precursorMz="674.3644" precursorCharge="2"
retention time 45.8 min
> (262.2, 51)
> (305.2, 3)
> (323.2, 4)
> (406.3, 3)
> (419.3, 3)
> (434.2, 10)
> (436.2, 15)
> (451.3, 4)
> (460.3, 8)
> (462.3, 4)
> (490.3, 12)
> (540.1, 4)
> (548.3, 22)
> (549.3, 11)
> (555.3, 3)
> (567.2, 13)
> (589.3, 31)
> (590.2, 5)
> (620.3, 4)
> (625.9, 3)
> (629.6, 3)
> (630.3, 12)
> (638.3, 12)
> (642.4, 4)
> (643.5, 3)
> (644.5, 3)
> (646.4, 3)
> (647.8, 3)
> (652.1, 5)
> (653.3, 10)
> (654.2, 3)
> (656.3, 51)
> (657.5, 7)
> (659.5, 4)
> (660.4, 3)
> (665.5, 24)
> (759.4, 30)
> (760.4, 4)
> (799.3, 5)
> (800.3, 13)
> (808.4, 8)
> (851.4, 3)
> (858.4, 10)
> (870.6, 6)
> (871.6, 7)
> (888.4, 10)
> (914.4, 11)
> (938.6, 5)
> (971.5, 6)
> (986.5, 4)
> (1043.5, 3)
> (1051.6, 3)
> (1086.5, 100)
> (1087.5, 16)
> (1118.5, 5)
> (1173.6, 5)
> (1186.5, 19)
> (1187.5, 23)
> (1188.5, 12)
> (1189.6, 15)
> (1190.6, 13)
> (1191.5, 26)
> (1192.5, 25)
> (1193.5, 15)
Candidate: [+304.2071]-GGAPGDELATR (confident)
Mods: a TMTpro tag on the N-terminus; Chemical formula: C50[13C]7H95N15[15N]2O20; Bond coverage: 7 of 10; Protein: ARF GTPase-activating protein GIT1 (Git1, Q9Z272); Position in protein: 529-539; Species: Rattus norvegicus; Precursor neutral mass: 1346.714 Da
Assigned peaks:
419.3  b2
460.3  y4
462.3  a3
490.3  b3
589.3  y5
590.2  y5 M+1
644.5  b5
665.5  precursor-H2O++
759.4  b6
760.4  b6 M+1
858.4  y8
888.4  b7
986.5  y10
1173.6  b10

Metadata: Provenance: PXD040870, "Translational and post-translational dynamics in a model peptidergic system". Source organism: Rattus norvegicus. Proteome and phosphoproteome of rat supraoptic nucleus (neuronal cell bodies) and neurointermediate lobe (axonal terminals) were compared between control rats and rats water-deprived for 48 hours. Samples were TMTpro 16-plex labelled, pooled and fractionated by high pH reversed-phase chromatography before LC-MS/MS. Recorded for this sample: strain: Sprague Dawley; material: supraoptic nucleus (neuronal cell bodies); group: treatments mixed within TMT plex: control and 48 h water deprivation; fraction: 13. Proteolysis: trypsin. The instrument in this experiment was Orbitrap Fusion Lumos; ions were fragmented by CID. Fragment tolerance: 0.5 m/z.